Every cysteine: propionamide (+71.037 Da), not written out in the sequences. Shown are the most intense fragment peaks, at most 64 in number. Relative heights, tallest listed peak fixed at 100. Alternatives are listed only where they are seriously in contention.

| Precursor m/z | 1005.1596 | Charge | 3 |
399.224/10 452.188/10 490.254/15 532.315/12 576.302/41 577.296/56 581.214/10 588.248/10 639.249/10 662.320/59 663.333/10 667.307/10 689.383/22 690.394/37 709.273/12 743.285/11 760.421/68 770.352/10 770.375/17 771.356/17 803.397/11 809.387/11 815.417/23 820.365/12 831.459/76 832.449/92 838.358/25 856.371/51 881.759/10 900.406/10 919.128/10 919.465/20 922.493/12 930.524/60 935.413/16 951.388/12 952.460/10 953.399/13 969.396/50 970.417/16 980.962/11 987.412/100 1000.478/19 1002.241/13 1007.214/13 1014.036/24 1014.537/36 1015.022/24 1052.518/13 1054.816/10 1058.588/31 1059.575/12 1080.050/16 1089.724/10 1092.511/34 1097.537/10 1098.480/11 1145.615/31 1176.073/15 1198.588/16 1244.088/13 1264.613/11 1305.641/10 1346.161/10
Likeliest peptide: SYSSSSGSLMPSLENLDLSQVAAISNDLK
ID confidence: fairly high
Modifications: none
Calculated monoisotopic mass: 3012.4598 Da
Bonds covered: 10 of 28
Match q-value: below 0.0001
Species: Homo sapiens
Assignments: 576.302 -> y5, 581.214 -> b6-H2O, 689.383 -> y6, 743.285 -> b8, 760.421 -> y7, 831.459 -> y8, 838.358 -> b9-H2O, 856.371 -> b9, 930.524 -> y9, 969.396 -> b10-H2O, 987.412 -> b10, 1014.036 -> y19++, 1014.537 -> y19++ isotope, 1058.588 -> y10, 1145.615 -> y11

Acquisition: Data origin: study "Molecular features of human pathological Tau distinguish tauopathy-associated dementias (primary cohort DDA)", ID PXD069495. Species of origin: Homo sapiens. Sample conditions: material: cerebral cortex; clinical group: Alzheimer disease; extract: sarkosyl-insoluble fraction. Digestion enzyme: trypsin. MS instrument: timsTOF Pro.